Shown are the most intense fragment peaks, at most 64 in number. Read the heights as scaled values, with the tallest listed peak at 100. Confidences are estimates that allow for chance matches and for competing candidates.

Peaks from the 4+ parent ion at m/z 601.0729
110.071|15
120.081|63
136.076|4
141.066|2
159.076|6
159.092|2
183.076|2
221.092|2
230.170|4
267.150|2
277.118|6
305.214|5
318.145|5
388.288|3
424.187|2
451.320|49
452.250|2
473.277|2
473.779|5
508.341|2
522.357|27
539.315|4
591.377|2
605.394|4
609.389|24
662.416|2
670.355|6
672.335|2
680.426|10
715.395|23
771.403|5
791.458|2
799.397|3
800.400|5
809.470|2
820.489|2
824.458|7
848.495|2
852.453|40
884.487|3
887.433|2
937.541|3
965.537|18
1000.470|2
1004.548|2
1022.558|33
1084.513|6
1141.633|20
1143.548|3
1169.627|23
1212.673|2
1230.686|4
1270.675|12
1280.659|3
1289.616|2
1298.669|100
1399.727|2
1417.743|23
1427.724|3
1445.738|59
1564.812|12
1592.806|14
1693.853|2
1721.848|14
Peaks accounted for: 451.320 y(1), 522.357 y(2), 609.389 y(3), 680.426 y(4), 809.470 y(5), 715.395 b(4), 852.453 b(5), 965.537 b(6), 1022.558 b(7), 1169.627 b(8), 1298.669 b(9), 1445.738 b(10), 1592.806 b(11), 1721.848 b(12), 591.377 y(3)-18, 662.416 y(4)-18, 791.458 y(5)-18, 1004.548 b(7)-18, 1280.659 b(9)-18, 1427.724 b(10)-18, 824.458 a(5), 937.541 a(6), 1141.633 a(8), 1270.675 a(9), 1417.743 a(10), 1564.812 a(11), 1693.853 a(12), 141.066 internal-AS-18, 159.076 internal-AS, 277.118 internal-FE, 424.187 internal-FEF, 110.071 imm(H), 120.081 imm(F), 305.214 cleaved tag
Best match: [+304.2071]-Q[-17.0265]LADHLGFEFFEASAK[+304.2071] [more likely than not]
Precursor neutral mass: 2400.262 Da

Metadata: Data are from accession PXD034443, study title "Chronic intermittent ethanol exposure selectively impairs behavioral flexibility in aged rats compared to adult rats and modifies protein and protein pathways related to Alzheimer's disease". Biological source: Rattus norvegicus. The protease used was trypsin. The peptides were measured on Q Exactive HF.